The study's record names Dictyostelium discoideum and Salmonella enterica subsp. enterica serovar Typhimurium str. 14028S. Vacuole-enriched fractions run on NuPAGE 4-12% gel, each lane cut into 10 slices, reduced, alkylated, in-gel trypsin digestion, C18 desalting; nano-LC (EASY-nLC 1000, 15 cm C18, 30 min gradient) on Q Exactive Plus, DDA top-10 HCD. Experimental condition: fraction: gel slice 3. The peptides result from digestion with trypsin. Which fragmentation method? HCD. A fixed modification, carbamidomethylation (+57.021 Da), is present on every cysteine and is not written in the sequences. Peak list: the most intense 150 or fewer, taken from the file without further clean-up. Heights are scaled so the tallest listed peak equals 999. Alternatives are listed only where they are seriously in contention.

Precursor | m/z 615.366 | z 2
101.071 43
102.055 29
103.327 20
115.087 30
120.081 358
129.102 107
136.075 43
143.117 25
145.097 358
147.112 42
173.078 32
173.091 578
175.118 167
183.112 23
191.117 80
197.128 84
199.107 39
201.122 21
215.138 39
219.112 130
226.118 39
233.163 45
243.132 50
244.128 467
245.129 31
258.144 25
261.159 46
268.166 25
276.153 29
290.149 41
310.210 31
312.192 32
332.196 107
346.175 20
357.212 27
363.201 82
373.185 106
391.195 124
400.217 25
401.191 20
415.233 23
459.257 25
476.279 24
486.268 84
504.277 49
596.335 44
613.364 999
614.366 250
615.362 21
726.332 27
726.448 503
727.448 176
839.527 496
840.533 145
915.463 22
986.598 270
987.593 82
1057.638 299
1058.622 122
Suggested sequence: TAAFLLPVLER (very strong, 99%)
Mods: none
Molecular formula: C58H96N14O15
Theoretical neutral mass: 1228.7180 Da
Share of listed intensity explained: 88%
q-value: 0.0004
Protein match: Probable ATP-dependent RNA helicase ddx27 (ddx27, Q54TJ4)
Protein positions: 241-251
Neutral mass: 1228.717 Da
Order taken from the database: T1-A2, P7-E10
Peak identities: 175.118 y_1; 613.364 y_5; 726.448 y_6; 839.527 y_7; 986.598 y_8; 1057.638 y_9; 173.091 b_2; 244.128 b_3; 391.195 b_4; 504.277 b_5; 400.217 y_3-NH3; 596.335 y_5-NH3; 226.118 b_3-H2O; 373.185 b_4-H2O; 486.268 b_5-H2O; 145.097 a_2; 363.201 a_4; 615.362 parent++; 191.117 internal AF-CO; 197.128 internal PV; 215.138 internal LE-CO; 219.112 internal AF; 233.163 internal FL-CO; 243.132 internal LE; 261.159 internal FL; 290.149 internal AAF; 310.210 internal LPV; 332.196 internal AFL; 102.055 immonium E; 120.081 immonium F; 245.129 b_3 isotope; 614.366 y_5 isotope; 727.448 y_6 isotope; 840.533 y_7 isotope; 987.593 y_8 isotope